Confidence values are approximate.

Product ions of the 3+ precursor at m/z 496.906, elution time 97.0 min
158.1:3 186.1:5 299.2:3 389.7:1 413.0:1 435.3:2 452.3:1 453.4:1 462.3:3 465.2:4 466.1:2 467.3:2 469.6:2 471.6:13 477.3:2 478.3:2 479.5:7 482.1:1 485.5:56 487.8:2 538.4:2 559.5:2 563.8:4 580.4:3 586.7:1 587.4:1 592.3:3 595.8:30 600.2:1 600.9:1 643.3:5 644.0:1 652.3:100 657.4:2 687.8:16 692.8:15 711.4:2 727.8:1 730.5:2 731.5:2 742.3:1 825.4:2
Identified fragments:
465.2	y3
580.4	y4
711.4	y5
825.4	y6
595.8	y9++
652.3	y10++
687.8	y11++
186.1	b2
299.2	b3
158.1	a2
Sequence: NALDHLNMDYFK[Label:13C(6)15N(2)]
Certainty: 99%
Elemental formula: C60[13C]6H97N15[15N]2O20S | Calculated monoisotopic mass: 1487.6958 Da | Bond coverage: 7 of 11 | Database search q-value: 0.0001 | Precursor neutral mass: 1487.696 Da

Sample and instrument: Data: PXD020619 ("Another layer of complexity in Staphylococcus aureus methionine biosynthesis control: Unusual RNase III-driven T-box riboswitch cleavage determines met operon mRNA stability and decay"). The sample comes from Staphylococcus aureus subsp. aureus str. Newman. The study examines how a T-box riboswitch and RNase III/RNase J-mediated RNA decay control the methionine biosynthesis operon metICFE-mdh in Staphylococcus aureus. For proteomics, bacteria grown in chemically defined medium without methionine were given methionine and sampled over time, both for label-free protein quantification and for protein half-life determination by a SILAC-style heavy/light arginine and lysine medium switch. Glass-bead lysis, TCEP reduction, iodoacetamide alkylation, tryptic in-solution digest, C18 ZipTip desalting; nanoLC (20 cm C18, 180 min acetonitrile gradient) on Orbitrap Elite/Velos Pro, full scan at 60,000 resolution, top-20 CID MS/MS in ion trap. Protease for the digest: trypsin. Tandem mass spectra were obtained by CID. The fragment scans are low resolution (about ±0.5 m/z).